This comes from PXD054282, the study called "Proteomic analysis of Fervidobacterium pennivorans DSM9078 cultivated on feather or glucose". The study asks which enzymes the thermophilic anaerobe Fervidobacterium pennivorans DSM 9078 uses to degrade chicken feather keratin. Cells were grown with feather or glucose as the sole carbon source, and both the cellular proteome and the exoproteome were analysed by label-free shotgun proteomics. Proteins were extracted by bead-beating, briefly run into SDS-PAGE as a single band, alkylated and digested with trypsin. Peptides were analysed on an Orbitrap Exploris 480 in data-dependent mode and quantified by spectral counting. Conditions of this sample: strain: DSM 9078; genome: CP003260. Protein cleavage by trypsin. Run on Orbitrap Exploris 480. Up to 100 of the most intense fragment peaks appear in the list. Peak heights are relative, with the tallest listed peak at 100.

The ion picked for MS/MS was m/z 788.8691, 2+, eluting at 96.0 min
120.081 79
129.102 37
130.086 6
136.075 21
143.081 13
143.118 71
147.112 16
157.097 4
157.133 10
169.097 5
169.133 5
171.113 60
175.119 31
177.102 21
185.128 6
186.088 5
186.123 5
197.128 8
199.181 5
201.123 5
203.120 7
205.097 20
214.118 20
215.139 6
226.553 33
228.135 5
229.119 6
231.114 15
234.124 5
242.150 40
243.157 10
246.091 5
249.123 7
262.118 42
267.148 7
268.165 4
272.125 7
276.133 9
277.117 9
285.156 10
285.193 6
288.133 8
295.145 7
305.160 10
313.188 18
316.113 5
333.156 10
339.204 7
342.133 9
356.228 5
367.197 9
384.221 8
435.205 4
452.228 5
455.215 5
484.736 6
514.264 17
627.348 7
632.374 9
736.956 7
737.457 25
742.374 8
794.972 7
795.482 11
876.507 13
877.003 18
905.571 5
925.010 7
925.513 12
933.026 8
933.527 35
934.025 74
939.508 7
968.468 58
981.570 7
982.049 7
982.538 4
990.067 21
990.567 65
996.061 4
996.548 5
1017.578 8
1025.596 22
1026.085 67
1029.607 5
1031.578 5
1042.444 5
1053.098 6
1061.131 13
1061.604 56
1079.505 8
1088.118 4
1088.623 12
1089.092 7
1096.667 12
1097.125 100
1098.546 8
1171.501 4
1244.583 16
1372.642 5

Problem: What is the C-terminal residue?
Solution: Lysine, K.

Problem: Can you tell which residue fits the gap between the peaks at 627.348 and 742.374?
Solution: The gap comes to 115.026. The residue that fits is aspartate (D), residue mass 115.027.

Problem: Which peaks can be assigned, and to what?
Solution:
mz,ion
120.081,imm. F
968.468,y_8
262.118,b_3
129.102,y_1-H2O
177.102,a_2
136.075,imm. Y
205.097,b_2
514.264,y_4
147.112,y_1
1244.583,y_10
333.156,b_4
305.160,a_4
276.133,int. FGA
367.197,y_3
1079.505,y_9-H2O
742.374,y_6
627.348,y_5
484.736,y_8^2+
130.086,y_1-NH3
1372.642,y_12
455.215,int. PEDI
234.124,a_3

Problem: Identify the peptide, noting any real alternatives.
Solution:
- GFGAFEPEDIFGYK [99%]